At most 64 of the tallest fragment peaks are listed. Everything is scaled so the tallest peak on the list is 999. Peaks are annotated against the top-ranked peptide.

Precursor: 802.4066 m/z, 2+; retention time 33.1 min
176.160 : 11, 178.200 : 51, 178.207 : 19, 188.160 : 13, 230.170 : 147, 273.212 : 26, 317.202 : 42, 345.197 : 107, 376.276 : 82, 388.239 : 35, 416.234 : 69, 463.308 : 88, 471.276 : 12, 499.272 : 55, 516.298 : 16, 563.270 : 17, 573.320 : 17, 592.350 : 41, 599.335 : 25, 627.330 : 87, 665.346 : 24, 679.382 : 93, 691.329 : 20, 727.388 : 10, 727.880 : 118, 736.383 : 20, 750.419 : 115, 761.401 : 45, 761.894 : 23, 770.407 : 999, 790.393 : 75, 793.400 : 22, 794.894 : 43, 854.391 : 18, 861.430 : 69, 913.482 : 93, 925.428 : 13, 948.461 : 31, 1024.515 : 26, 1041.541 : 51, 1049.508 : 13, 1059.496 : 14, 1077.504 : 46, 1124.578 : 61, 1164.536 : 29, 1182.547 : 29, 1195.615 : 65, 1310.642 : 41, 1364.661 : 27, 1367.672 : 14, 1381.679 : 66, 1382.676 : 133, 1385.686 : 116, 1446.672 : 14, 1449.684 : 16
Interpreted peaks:
  376.276 y1 +K[TMT6plex]
  463.308 y2 +S
  592.350 y3 +E
  679.382 y4 +S
  750.419 y5 +A
  913.482 y6 +Y
  1041.541 y7 +Q
  345.197 b1 +[TMT6plex]-D
  416.234 b2 +A
  563.270 b3 +M[Oxidation]
  691.329 b4 +Q
  854.391 b5 +Y
  925.428 b6 +A
  1024.515 y7-NH3
  1124.578 y8-CH4SO
  1195.615 y9-CH4SO
  499.272 b3-CH4SO
  627.330 b4-CH4SO
  790.393 b5-CH4SO
  861.430 b6-CH4SO
  948.461 b7-CH4SO
  1077.504 b8-CH4SO
  1164.536 b9-CH4SO
  317.202 a1
  388.239 a2
  770.407 parent-CH4SO++
  793.400 parent-H2O++
  230.170 cleaved tag
Proposed peptide: [TMT6plex]-DAM[Oxidation]QYASESK[TMT6plex] 99%
Error: +1.3 ppm
Neutral mass: 1602.799 Da
Order not fixed by the main ion series: none

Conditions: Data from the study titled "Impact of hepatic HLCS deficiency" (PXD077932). The sample material stems from Mus musculus. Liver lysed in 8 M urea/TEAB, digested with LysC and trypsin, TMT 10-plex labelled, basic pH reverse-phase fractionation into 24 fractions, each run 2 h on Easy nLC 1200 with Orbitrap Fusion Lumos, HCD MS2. The proteins were cleaved with trypsin. Fragment spectra were generated by HCD and measured on Orbitrap Fusion Lumos.